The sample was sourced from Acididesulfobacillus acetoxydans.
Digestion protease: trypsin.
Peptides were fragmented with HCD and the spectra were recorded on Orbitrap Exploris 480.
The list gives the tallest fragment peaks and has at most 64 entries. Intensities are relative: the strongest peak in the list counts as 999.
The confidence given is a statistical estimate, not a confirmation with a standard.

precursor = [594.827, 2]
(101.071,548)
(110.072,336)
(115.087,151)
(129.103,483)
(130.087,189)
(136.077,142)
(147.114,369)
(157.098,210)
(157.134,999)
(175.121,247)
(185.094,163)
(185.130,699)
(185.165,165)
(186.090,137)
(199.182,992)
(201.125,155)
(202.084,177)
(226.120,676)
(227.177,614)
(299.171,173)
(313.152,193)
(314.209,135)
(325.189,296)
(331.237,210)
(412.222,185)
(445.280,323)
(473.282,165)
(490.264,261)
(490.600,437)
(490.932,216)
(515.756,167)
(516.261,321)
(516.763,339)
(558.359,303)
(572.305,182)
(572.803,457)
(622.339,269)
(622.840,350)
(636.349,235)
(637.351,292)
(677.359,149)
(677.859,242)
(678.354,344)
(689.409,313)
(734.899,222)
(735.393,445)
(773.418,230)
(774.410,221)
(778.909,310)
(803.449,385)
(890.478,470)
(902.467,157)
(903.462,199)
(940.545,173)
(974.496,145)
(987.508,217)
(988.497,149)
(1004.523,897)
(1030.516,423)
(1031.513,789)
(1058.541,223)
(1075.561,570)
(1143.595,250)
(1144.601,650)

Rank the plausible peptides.
#1 IANSNMLNALK (very high)

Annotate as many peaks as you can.
129.10 y1-H2O, 130.09 y1-NH3, 147.11 y1, 157.13 a2, 185.13 b2, 299.17 b3, 314.21 y3-NH3, 331.24 y3, 445.28 y4, 558.36 y5, 689.41 y6, 803.45 y7, 890.48 y8, 987.51 y9-NH3, 1004.52 y9, 1058.54 y10-NH3, 1075.56 y10
Probable co-eluting peptide: ILSPQVLGAEHYQVAR/3 at m/z 594.33, with 175.12 y1, 227.18 b2, 473.28 y4, 636.35 y5, 1030.52 y9, 1143.60 y10